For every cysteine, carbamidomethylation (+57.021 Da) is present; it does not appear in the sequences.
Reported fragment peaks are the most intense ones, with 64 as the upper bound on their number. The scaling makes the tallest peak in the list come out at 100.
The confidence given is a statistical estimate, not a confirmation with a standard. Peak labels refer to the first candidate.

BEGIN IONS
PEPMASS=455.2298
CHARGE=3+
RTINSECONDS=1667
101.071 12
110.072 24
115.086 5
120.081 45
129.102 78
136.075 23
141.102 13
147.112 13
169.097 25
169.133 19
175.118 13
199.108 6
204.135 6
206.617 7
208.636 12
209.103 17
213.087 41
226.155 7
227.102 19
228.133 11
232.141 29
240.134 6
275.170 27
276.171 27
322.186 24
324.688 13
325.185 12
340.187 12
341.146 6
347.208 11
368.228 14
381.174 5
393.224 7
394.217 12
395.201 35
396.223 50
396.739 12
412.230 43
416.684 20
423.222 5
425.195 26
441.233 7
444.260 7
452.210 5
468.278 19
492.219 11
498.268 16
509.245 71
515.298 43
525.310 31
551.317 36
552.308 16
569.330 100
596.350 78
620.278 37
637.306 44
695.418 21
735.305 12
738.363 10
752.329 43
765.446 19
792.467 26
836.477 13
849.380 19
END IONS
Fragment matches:
175.12: y1 +R
232.14: y2 +G
395.20: y3 +Y
509.25: y4 +N
637.31: y5 +Q
752.33: y6 +D
849.38: y7 +P
425.20: y7++
276.17: b2 +FK
347.21: b3 +A
444.26: b4 +P
515.30: b5 +A
492.22: y4-NH3
620.28: y5-NH3
735.31: y6-NH3
416.68: y7-NH3++
498.27: b5-NH3
240.13: internal-APA
341.15: internal-PDQ
368.23: internal-KAPA
381.17: internal-PAPD
101.07: imm Q
120.08: imm F
136.08: imm Y
Leading candidate: FKAPAPDQNYGR
Reliability: secure
Lower-ranked matches: none found
PTMs: none; Elemental formula: C61H90N18O18; Calculated monoisotopic mass: 1362.6680 Da; Intensity explained: 39%; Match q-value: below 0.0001; Precursor neutral mass: 1362.668 Da
Probable co-eluting peptide: KPELTPVAIHAGK/3 at m/z 454.27, with y1 147.11, y2 204.14, b2 226.16, y3 275.17, y4 412.23, b4 468.28, y5 525.31, b5 569.33, y6 596.35, y7 695.42, b7 765.45, y8 792.47

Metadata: Organism(s): Nasonia vitripennis. Tissues crushed in liquid nitrogen, lysed in PBS with 0.1% SDS and protease inhibitors; 15 µg short-run SDS-PAGE, single band in-gel reduced, alkylated, trypsin-digested; label-free nanoLC-MS/MS on Q Exactive HF. The peptides come from proteins digested with trypsin. MS used: Q Exactive HF.